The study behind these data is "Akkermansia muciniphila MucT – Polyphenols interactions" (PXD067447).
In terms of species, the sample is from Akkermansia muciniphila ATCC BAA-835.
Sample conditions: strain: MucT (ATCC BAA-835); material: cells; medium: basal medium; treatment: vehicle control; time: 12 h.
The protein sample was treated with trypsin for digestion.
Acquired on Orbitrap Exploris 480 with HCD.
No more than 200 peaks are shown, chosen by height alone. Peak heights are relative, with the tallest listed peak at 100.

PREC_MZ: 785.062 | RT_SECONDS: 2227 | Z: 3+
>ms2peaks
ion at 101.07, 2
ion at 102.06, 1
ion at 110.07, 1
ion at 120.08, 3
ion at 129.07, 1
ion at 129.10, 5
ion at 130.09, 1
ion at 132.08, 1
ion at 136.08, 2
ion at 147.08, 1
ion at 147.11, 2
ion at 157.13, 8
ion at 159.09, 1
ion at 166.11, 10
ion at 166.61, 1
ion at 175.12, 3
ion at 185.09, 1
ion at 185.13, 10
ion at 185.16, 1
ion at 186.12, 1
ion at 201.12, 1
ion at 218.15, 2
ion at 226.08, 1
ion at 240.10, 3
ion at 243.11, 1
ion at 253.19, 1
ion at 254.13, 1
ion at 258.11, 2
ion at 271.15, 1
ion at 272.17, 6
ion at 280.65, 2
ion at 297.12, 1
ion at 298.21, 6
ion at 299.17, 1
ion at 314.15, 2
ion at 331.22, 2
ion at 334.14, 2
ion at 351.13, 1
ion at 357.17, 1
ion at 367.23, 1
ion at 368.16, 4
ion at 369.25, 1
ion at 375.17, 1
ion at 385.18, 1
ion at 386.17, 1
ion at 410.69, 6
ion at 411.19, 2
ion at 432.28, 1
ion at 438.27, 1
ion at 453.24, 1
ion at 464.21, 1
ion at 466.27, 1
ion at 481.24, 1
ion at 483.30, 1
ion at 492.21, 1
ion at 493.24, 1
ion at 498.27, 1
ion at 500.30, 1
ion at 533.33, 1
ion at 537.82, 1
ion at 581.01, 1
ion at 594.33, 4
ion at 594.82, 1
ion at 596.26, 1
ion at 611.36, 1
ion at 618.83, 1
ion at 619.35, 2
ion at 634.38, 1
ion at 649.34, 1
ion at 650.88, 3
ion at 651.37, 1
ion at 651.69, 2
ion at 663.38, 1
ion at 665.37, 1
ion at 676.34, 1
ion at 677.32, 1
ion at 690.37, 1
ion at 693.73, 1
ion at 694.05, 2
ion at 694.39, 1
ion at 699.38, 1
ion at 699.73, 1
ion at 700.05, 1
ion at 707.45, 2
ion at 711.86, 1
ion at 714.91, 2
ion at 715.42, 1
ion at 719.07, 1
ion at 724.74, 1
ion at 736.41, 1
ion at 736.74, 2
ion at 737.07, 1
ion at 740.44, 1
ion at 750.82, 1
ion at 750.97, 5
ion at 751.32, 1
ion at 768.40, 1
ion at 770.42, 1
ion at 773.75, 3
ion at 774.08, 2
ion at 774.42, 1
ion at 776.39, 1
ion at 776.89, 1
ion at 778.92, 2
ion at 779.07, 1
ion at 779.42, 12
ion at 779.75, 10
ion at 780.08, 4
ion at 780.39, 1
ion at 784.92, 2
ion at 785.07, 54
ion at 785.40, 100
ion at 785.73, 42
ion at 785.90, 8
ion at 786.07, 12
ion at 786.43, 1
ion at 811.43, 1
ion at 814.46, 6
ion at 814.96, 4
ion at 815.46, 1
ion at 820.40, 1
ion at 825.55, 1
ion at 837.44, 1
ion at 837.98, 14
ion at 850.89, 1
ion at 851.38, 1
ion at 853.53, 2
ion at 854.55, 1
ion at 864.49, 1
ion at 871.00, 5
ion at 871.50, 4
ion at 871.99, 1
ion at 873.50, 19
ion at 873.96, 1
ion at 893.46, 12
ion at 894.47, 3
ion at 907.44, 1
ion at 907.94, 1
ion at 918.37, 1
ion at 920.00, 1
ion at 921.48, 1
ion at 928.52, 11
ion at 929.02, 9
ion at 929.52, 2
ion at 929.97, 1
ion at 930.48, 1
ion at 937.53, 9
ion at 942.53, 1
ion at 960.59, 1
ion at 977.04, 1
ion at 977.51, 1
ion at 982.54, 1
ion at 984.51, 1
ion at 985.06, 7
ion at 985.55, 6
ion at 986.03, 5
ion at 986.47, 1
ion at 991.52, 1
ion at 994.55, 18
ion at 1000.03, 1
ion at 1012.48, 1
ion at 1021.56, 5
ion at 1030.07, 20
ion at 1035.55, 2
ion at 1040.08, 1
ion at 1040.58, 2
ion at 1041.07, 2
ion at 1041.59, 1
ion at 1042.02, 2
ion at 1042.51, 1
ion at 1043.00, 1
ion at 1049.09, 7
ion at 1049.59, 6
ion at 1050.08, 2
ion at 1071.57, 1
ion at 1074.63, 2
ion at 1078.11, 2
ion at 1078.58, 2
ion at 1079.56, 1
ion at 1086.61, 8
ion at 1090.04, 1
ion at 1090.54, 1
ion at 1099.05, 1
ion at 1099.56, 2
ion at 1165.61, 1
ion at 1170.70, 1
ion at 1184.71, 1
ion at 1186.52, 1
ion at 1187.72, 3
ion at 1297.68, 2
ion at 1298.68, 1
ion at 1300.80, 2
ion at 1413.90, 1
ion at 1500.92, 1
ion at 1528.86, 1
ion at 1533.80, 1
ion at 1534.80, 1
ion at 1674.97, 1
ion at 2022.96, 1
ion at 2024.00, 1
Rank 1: NRIGVLSLPSFYADMEGGDRR
Reliability: good
Other candidates: none in contention
Modifications: none
Formula: C101H161N31O32S
Monoisotopic mass: 2352.1645 Da
Explained intensity: 38%
Species: Akkermansia muciniphila
Neutral mass: 2352.164 Da
Residues the ladder does not order: N1-R2, I3-V5, P9-D14, M15-E16, G17-D19
Labelled peaks: y1 175.12 | y2 331.22 | y2++ 166.11 | y5++ 280.65 | y7++ 410.69 | y15++ 850.89 | y16++ 907.44 | y19++ 1042.02 | b2 271.15 | b7 740.44 | b8 853.53 | b14 1533.80 | b19 2022.96 | b20++ 1090.04 | y8-NH3 918.37 | b2-NH3 254.13 | b12-H2O++ 665.37 | precursor+++ 785.07 | Imm-E 102.06 | Imm-F 120.08 | Imm-Y 136.08 | y2++ iso1 166.61 | y7++ iso1 411.19 | precursor+++ iso1 785.40 | precursor+++ iso2 785.73 | precursor+++ iso3 786.07 | y15++ iso1 851.38 | y16++ iso1 907.94 | y19++ iso1 1042.51 | b20++ iso1 1090.54 | b14 iso1 1534.80